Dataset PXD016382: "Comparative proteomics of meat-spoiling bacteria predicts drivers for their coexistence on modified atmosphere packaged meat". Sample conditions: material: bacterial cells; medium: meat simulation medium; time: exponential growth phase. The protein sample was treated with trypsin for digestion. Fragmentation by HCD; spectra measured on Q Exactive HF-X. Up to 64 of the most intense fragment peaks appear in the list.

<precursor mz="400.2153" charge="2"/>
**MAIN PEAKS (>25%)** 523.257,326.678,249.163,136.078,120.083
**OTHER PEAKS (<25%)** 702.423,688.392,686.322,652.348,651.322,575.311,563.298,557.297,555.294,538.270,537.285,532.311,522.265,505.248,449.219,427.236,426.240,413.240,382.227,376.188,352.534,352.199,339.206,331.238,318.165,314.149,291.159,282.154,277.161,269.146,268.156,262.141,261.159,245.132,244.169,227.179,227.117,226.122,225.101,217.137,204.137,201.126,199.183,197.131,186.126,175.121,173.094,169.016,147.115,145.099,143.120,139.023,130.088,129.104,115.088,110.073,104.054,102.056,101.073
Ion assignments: immonium Q at 101.073 | immonium H at 110.073 | immonium F at 120.083 | int. IS at 201.126 | a2 at 217.137 | int. SH at 225.101 | int. PQ at 226.122 | y2 at 227.117 | b2 at 245.132 | y5-H2O^2+ at 269.146 | y3 at 314.149 | y6-NH3^2+ at 318.165 | y6^2+ at 326.678 | int. PQI at 339.206 | int. PQIS at 426.240 | y4 at 427.236 | y5-H2O at 537.285 | y5-NH3 at 538.270 | y5 at 555.294 | int. PQISH at 563.298 | y6 at 652.348
Sequence: FPQISHA (confidence 99%)
Chemical formula: C37H54N10O10
Monoisotopic mass: 798.4024 Da
Precursor mass error: +17.0 ppm
Matched intensity: 50%
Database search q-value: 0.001
Precursor neutral mass: 798.416 Da